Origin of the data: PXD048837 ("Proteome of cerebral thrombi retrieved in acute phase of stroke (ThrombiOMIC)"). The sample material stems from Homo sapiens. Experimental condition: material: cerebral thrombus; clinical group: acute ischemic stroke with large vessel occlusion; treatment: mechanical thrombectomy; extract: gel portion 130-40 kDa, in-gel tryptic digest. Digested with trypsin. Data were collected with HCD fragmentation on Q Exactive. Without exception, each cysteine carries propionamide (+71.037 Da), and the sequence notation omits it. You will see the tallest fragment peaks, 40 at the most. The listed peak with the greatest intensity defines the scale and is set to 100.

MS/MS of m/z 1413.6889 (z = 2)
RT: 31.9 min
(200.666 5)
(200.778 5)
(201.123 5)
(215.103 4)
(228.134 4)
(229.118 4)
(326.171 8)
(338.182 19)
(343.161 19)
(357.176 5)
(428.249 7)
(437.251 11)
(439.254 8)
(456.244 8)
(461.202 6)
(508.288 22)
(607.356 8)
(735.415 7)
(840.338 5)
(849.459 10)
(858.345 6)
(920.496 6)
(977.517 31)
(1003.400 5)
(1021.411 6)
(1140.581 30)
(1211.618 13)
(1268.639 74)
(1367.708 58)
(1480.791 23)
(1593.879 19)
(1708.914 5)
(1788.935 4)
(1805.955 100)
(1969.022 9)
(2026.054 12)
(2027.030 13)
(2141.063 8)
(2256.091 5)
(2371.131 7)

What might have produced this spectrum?
GAVDIDDN(deam)GYPDLIVGAYGANQVAVYR (0.90)

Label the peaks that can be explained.
internal DI-CO at 201.123; internal VD at 215.103; b3+ at 228.134; internal DI at 229.118; internal PDL at 326.171; y2+ at 338.182; b4+ at 343.161; a5+ at 428.249; y3+ at 437.251; internal PDLI at 439.254; b5+ at 456.244; y4+ at 508.288; y5+ at 607.356; y6+ at 735.415; b9-H2O+ at 840.338; y7+ at 849.459; b9+ at 858.345; y8+ at 920.496; y9+ at 977.517; b10-H2O+ at 1003.400; b10+ at 1021.411; y10+ at 1140.581; y11+ at 1211.618; y12+ at 1268.639; y13+ at 1367.708; y14+ at 1480.791; y15+ at 1593.879; y16+ at 1708.914; y17-NH3+ at 1788.935; y17+ at 1805.955; y18+ at 1969.022; y19+ at 2026.054; y20+ at 2141.063; y21+ at 2256.091; y22+ at 2371.131

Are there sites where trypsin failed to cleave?
Missed sites: 0.

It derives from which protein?
Integrin alpha-IIb (ITGA2B, P08514), residues 454 to 480.

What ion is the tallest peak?
m/z 1805.955 is due to y17+, that is, the last 17 residues (PDLIVGAYGANQVAVYR), charge 1+.